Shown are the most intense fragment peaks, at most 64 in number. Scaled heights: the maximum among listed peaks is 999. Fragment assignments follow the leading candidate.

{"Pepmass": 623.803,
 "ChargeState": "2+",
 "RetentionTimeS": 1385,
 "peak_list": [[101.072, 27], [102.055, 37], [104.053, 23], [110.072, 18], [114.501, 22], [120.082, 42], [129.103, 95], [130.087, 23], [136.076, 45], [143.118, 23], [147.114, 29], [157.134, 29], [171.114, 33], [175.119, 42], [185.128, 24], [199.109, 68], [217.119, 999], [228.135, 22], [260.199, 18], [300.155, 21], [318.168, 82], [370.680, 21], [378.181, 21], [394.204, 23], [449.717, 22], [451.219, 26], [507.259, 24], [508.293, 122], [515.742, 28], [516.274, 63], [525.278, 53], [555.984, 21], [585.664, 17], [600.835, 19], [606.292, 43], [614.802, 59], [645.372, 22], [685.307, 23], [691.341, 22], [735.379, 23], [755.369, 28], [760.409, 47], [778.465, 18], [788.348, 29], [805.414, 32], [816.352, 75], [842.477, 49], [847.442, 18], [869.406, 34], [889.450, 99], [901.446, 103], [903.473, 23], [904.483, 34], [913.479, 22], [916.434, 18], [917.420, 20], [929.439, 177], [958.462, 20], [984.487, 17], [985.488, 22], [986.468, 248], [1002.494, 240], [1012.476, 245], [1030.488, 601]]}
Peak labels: y2 +PT = 217.119 | y3 +T = 318.168 | y6 +EML = 691.341 | y7 +R = 847.442 | b7 = 685.307 | b8 +M = 816.352 | b9 +L = 929.439 | b10 +T = 1030.488 | b10++ = 515.742 | y1-H2O = 102.055 | y2-H2O = 199.109 | y3-H2O = 300.155 | b10-H2O = 1012.476 | a9 = 901.446 | a10 = 1002.494 | p-H2O++ = 614.802 | imm M = 104.053
Peptide: GGPGMREMLTPT - 99%
Formula: C51H87N15O17S2; Matched intensity: 61%; Cleavages seen: 6 of 11; Source protein: Dihydroxy-acid dehydratase (ilvD, A0A6N7INU7); Neutral mass: 1245.591 Da; Specificity: one end was not made by the enzyme; Order not fixed by the main ion series: G1-M5, P11-T12

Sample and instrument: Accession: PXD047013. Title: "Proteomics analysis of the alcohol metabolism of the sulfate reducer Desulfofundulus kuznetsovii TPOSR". Organism of origin: Desulfofundulus sp. TPOSR. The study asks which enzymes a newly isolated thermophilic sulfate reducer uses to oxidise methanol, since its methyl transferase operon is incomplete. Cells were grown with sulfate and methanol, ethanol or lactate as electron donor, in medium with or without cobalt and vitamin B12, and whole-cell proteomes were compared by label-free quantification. Cell pellets sonicated in Tris-HCl, reduced (DTT), denatured (urea), alkylated (acrylamide), protein aggregation capture on magnetic beads, trypsin digestion, C8 cleanup; nanoLC C18 50 min gradient, Orbitrap Exploris 480 MS/MS, label-free quantification. Sample details: strain: TPOSR (DSM 110707); genome: GCF_011393055.1; material: cells; treatment: methanol (20 mM) as electron donor; time: mid-exponential phase. Proteins were subjected to digestion with trypsin. Spectra were recorded on Orbitrap Exploris 480 using HCD fragmentation.